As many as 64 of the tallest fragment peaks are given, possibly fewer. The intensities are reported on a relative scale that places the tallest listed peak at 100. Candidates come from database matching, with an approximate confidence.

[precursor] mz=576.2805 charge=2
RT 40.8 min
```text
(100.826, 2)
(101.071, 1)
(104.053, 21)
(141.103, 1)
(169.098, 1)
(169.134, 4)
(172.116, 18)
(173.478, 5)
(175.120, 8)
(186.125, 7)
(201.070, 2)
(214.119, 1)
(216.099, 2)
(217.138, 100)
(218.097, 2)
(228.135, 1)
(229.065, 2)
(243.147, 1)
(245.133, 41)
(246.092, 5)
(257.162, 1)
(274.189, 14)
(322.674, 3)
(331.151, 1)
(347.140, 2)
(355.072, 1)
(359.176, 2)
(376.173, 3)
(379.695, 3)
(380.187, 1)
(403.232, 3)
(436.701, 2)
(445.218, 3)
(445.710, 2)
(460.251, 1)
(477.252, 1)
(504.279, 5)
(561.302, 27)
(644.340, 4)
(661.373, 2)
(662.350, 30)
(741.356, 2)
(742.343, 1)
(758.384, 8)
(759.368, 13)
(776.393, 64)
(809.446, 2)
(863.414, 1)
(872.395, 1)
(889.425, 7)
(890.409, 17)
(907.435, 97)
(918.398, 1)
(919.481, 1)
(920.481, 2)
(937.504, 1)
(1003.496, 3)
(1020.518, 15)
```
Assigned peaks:
- imm M, 104.053
- y1, 175.120
- internal NT, 216.099
- a2, 217.138
- internal MN-CO, 218.097
- b2, 245.133
- internal MN, 246.092
- y2-NH3, 257.162
- y2, 274.189
- y6-H2O^2, 322.674
- internal MNT, 347.140
- internal LMN, 359.176
- b3, 376.173
- y7-H2O^2, 379.695
- y7-NH3^2, 380.187
- y3, 403.232
- y8-H2O^2, 445.218
- y8-NH3^2, 445.710
- y4, 504.279
- y5, 561.302
- y6-H2O, 644.340
- y6, 662.350
- y7-H2O, 758.384
- y7-NH3, 759.368
- y7, 776.393
- y8-H2O, 889.425
- y8-NH3, 890.409
- y8, 907.435
- y9-NH3, 1003.496
- y9, 1020.518
Plausible peptides:
1. MLMNTGTEVR	very strong
Modified residues: none
Chemical formula: C46H82N14O16S2
Theoretical neutral mass: 1150.5475 Da
Precursor mass error: -0.9 ppm
Explained intensity: 88%
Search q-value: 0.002
Cleavage: one end was not made by the enzyme
Residues whose order the peaks leave open: none

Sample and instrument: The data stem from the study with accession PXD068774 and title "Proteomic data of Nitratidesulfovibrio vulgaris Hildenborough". Sample species: Nitratidesulfovibrio vulgaris str. Hildenborough. The sample: strain: Hildenborough DSM 644; material: whole cell pellet; treatment: no sulfamethoxazole; dose: 0 µM; medium: hydrogen, acetate, sulfate; time: day 31, late stationary phase; extract: tryptic digest of crude extract. The peptides come from proteins digested with trypsin. Run on Orbitrap Fusion, fragmented with HCD.